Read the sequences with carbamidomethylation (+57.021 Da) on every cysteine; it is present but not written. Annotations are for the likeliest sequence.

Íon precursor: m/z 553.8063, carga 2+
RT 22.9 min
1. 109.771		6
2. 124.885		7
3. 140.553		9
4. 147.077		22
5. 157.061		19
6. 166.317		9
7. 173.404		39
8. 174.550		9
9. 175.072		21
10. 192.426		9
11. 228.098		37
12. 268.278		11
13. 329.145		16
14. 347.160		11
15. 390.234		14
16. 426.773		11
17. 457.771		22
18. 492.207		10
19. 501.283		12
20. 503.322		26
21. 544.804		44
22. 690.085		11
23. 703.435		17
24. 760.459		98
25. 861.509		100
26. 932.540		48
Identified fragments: 147.08 is a2, 157.06 is b2-H2O, 175.07 is b2, 228.10 is b3-H2O, 329.15 is b4-H2O, 347.16 is b4, 390.23 is y4, 457.77 is y10-H2O(2+), 501.28 is y11-H2O(2+), 503.32 is y5, 544.80 is precursor-H2O(2+), 703.44 is y7, 760.46 is y8, 861.51 is y9, 932.54 is y10
Candidate: SSATGSLLATAK - secure, 99%
Mods: none; Theoretical neutral mass: 1105.5979 Da; Intensity explained: 80%; Cleavages seen: 6 of 11; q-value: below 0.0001; Stretches of unproven order: S6-L7, A9-K12

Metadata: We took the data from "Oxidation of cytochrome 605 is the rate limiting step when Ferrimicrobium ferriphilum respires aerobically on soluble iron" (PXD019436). The sample comes from Ferrimicrobium acidiphilum DSM 19497. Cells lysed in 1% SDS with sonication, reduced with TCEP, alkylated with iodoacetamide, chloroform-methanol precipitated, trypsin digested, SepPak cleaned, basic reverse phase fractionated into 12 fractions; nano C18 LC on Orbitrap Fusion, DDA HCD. Recorded for this sample: strain: DSM 19497; material: cells. The protease here was trypsin. The spectra come from Orbitrap Fusion, and fragmentation was by HCD.